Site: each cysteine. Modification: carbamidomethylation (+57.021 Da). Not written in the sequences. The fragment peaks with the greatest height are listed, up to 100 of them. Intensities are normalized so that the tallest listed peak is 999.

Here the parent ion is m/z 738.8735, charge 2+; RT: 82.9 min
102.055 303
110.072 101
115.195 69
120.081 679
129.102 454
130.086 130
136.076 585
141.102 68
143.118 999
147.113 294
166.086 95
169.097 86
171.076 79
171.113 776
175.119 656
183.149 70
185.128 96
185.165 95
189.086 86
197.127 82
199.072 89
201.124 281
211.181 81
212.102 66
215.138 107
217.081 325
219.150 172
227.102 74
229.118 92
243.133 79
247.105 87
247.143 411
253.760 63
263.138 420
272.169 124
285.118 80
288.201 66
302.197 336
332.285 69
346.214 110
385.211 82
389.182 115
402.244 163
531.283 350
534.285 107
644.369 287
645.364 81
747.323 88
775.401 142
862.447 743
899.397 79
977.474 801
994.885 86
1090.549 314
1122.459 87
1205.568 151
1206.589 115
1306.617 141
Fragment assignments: a2 = 143.12, y8 = 977.47, b2 = 171.11, y7 = 862.45, y1 = 175.12, y4 = 531.28, internal-TD = 217.08, y9 = 1090.55, imm E = 102.06, y5 = 644.37, internal-VT = 201.12, y3 = 402.24, y10 = 1205.57, y6 = 775.40, y11 = 1306.62, internal-LE-CO = 215.14, internal-DL = 229.12, internal-TD-H2O = 199.07, internal-TD-CO = 189.09, y3-NH3 = 385.21, internal-LE = 243.13
Call: AVTDLDSMLEQVR
Confidence in the match: 0.99
Could also be: -
PTMs: none | Formula: C61H105N17O23S | Calculated monoisotopic mass: 1475.7290 Da | Explained intensity: 54% | Backbone bonds with an ion: 10 of 12 | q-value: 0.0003 | Stretches of unproven order: A1-V2, Q11-V12

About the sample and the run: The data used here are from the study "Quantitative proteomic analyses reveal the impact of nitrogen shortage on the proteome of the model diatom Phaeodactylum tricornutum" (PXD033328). The sample is from Phaeodactylum tricornutum. Protease: trypsin. Data were collected with HCD fragmentation on Q Exactive HF.